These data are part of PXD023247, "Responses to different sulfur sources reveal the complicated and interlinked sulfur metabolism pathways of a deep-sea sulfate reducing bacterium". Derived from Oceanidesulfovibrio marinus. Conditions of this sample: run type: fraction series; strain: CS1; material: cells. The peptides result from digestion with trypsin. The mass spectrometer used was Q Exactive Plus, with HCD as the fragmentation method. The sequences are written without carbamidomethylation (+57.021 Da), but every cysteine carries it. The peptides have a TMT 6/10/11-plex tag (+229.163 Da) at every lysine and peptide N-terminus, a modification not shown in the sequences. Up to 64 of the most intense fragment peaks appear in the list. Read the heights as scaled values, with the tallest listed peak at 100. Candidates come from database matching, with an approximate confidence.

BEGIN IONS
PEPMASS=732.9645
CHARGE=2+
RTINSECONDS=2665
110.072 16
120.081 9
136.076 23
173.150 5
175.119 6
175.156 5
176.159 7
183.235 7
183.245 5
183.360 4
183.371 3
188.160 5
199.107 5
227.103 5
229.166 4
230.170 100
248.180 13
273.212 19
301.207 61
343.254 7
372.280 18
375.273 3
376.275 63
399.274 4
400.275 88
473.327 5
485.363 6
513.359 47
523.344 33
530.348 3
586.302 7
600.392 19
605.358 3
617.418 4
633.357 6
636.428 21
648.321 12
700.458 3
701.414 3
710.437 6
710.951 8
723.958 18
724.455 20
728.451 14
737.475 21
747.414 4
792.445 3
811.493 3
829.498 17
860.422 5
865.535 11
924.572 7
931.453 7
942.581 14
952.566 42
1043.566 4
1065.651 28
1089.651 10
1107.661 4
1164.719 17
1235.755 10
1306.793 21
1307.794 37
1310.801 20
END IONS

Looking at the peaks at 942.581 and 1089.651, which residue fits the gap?
With a residue mass of 147.068, phenylalanine (F) matches the gap of 147.070.

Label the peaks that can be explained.
* 376.275 = y1+ +K
* 523.344 = y2+ +F
* 636.428 = y3+ +L
* 737.475 = y4+ +T
* 865.535 = y5+ +Q
* 952.566 = y6+ +S
* 1065.651 = y7+ +I
* 1164.719 = y8+ +V
* 301.207 = b1+ +A
* 400.275 = b2+ +V
* 513.359 = b3+ +I
* 600.392 = b4+ +S
* 728.451 = b5+ +Q
* 829.498 = b6+ +T
* 942.581 = b7+ +L
* 1089.651 = b8+ +F
* 710.437 = b5-H2O+
* 811.493 = b6-H2O+
* 924.572 = b7-H2O+
* 273.212 = a1+
* 372.280 = a2+
* 485.363 = a3+
* 700.458 = a5+
* 723.958 = prec-H2O++
* 724.455 = prec-NH3++
* 120.081 = immonium F
* 230.170 = whole tag

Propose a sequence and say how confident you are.
1) AVISQTLFK	near certain

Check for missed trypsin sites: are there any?
No missed sites.

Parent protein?
Type IV pili twitching motility protein PilT (DQK91_14975, A0A6P1ZDP4), residues 263 to 271.

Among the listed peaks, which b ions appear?
b1, b2, b3, b4, b5, b6, b7 and b8.